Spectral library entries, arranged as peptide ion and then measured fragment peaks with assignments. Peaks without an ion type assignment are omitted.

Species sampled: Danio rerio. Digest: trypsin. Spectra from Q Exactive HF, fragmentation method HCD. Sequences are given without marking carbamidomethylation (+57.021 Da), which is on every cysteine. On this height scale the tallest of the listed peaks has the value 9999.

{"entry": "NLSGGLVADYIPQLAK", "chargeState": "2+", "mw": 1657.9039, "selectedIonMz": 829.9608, "peakList": [[147.113, 1310, "y1"], [200.139, 4033, "a2"], [228.134, 4209, "b2"], [297.157, 1112, "b3-H2O"], [315.165, 1672, "b3"], [556.345, 9999, "y5"], [832.499, 1623, "y7"], [947.514, 1985, "y8"], [1018.548, 3503, "y9"], [1117.618, 1859, "y10"], [1118.624, 2152, "y10+i"], [1431.764, 2004, "y14"]]}
Estimated confidence: high

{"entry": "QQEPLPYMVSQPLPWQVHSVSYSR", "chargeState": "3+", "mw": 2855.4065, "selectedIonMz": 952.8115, "peakList": [[159.092, 2208, "imm(W)"], [183.150, 3193, "int(PL-CO)"], [211.144, 1006, "int(PL)"], [227.103, 1080, "int(EP)"], [233.129, 1330, "int(PY-CO)"], [239.114, 1799, "b2-H2O"], [240.098, 6020, "b2-NH3"], [257.125, 2491, "b2"], [261.123, 1908, "int(PY)"], [368.158, 3115, "b3-H2O"], [369.141, 2027, "b3-NH3"], [386.167, 3117, "b3"], [392.164, 2058, "int(PYM)"], [412.196, 982, "int(PWQ)"], [466.192, 3603, "b4-NH3"], [491.231, 2093, "int(PYMV)"], [512.248, 2329, "y4"], [578.287, 2846, "b5-H2O"], [579.279, 2754, "b5-NH3"], [596.301, 957, "b5"], [673.335, 7406, "y11(2+)"], [698.345, 2223, "y6"], [701.368, 1065, "int(PLPYMV)"], [706.323, 1730, "int(PYMVSQ)"], [778.405, 6054, "y13(2+)"], [833.916, 1119, "y14-NH3(2+)"], [834.419, 1256, "y14-NH3(2+)+i"], [835.401, 3886, "y7"], [838.404, 1062, "b7-H2O"], [885.947, 1892, "y15(2+)"], [886.453, 2837, "y15(2+)+i"], [916.457, 1660, "y8-H2O"], [934.474, 2372, "y8"], [946.804, 1870, "precursor-H2O(3+)"], [969.441, 1332, "b8-H2O"], [987.446, 821, "b8"], [1001.000, 1498, "y17(2+)"], [1062.528, 1777, "y9"], [1122.534, 932, "y19-NH3(2+)"], [1131.074, 5107, "y19(2+)"], [1227.615, 809, "y21-NH3(2+)"], [1236.125, 2251, "y21(2+)"], [1236.635, 4658, "y21(2+)+i"], [1283.615, 1214, "b11-H2O"], [1327.659, 1160, "y11-H2O"], [1345.666, 9999, "y11"], [1493.760, 1109, "b13-H2O"], [1494.728, 939, "b13-NH3"], [1555.804, 7031, "y13"], [1770.892, 803, "y15"], [1771.897, 1015, "y15+i"]]}
Estimated confidence: high

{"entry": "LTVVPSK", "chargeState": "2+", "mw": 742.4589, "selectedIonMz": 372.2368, "peakList": [[147.113, 2902, "y1"], [187.144, 7167, "a2"], [197.129, 1499, "b2-H2O"], [215.139, 2245, "b2"], [234.146, 754, "y2"], [331.198, 9999, "y3"], [430.266, 1906, "y4"], [529.337, 2166, "y5"], [630.382, 3489, "y6"]]}
Estimated confidence: high

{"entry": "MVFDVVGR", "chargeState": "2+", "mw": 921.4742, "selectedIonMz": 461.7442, "peakList": [[175.119, 1354, "y1"], [203.121, 8501, "a2"], [231.117, 2543, "b2"], [430.276, 2824, "y4"], [545.305, 1900, "y5"], [692.376, 9999, "y6"]]}
Estimated confidence: high